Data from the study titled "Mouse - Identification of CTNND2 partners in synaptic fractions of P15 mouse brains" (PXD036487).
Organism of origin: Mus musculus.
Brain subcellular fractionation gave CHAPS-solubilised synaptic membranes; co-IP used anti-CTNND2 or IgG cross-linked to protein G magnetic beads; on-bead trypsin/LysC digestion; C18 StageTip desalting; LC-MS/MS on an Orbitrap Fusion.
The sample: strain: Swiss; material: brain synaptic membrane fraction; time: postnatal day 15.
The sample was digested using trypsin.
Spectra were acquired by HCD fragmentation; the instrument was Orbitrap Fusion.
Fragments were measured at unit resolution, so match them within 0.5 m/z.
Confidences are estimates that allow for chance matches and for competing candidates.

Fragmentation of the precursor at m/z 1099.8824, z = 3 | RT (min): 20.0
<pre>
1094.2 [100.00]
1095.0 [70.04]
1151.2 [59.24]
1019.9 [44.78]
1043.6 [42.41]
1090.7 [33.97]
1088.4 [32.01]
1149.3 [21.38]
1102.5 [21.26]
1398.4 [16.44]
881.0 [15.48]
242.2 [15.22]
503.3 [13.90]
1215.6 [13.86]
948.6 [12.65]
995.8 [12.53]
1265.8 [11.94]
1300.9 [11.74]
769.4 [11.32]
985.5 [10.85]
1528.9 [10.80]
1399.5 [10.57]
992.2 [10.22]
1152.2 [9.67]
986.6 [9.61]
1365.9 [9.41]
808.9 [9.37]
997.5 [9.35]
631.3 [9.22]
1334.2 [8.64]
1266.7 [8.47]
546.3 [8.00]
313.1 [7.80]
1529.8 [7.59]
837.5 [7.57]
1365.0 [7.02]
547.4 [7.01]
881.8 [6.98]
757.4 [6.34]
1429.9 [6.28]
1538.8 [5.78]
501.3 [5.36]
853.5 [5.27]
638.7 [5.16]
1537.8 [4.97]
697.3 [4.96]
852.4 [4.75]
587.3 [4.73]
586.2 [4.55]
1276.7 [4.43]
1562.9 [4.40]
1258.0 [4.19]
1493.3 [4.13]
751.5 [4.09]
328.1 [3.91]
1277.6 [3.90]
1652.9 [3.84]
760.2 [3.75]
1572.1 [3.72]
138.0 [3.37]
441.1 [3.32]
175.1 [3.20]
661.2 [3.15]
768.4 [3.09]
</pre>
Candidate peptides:
  IQAQQQATKPSKEVSGPNETSSPGSEKPSGSR | 99%
Formula: C135H225N43O53
Monoisotopic mass: 3296.6233 Da
Precursor error: +0.6 ppm
Matched intensity: 62%
Cleavages seen: 18 of 31
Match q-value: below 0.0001
Neutral mass: 3296.625 Da
Ions assigned: 1094.2 is prec-H2O(3+) | 1151.2 is y(23)(2+) | 1019.9 is y(30)(3+) | 1088.4 is y(11) | 1149.3 is b(22)(2+) | 1102.5 is y(22)(2+) | 1398.4 is b(27)(2+) | 881.0 is y(18)(2+) or b(17)-H2O(2+) | 242.2 is b(2) | 503.3 is y(5) | 1215.6 is y(24)(2+) | 995.8 is y(29)(3+) | 1265.8 is y(25)(2+) | 1300.9 is y(26)(2+) | 769.4 is b(14)(2+) | 1528.9 is y(30)(2+) | 808.9 is y(16)(2+) | 997.5 is b(9) | 631.3 is y(6) | 1334.2 is b(26)(2+) | 313.1 is b(3) | 837.5 is y(17)(2+) | 1365.0 is y(27)(2+) | 1538.8 is b(14) iso1 | 501.3 is y(10)(2+) | 638.7 is y(13)(2+) | 1537.8 is b(14) | 697.3 is b(6) | 852.4 is b(8)-NH3 | 1276.7 is y(13) | 1493.3 is y(29)(2+) | 1277.6 is y(13) iso1 | 441.1 is b(4) | 175.1 is y(1) | 768.4 is b(7)